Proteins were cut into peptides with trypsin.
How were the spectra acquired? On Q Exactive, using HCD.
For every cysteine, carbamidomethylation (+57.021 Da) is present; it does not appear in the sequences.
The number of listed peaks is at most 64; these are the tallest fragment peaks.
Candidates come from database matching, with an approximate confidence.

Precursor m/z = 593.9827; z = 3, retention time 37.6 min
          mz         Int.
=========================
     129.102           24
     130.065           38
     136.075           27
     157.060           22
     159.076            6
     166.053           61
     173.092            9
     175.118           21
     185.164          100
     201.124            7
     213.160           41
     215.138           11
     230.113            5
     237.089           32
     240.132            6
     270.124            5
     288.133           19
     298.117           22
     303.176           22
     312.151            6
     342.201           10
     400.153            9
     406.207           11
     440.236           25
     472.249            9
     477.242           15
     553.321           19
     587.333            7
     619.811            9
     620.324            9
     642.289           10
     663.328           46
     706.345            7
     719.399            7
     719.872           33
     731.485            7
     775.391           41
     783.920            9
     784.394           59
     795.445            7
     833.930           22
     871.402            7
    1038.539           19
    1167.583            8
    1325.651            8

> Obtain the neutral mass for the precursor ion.
With 1.00728 as the proton mass, (m/z − 1.00728) × 3 = 1778.926 Da.

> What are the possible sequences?
LVELSAENEK[+114.0429]LHQR
Posterior probability: 99%

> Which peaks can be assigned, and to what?
y1 at 175.118, y2 at 303.176, y3 at 440.236, y4 at 553.321, y7 at 1038.539, y8 at 1167.583, y9++ at 619.811, y10 at 1325.651, y10++ at 663.328, y11++ at 719.872, y12++ at 784.394, y13++ at 833.930, b2 at 213.160, b3 at 342.201, y12-H2O++ at 775.391, a2 at 185.164, internal-SA at 159.076, internal-LS at 201.124

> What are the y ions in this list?
y1, y2, y3, y4, y7, y8, y9, y10, y11, y12 and y13.

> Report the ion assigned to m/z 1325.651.
The peak at m/z 1325.651 belongs to y10, i.e. the last 10 residues (SAENEKLHQR), charge 1+.

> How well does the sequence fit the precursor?
Taking 593.9831 as the calculated m/z, the error equals -0.7 ppm.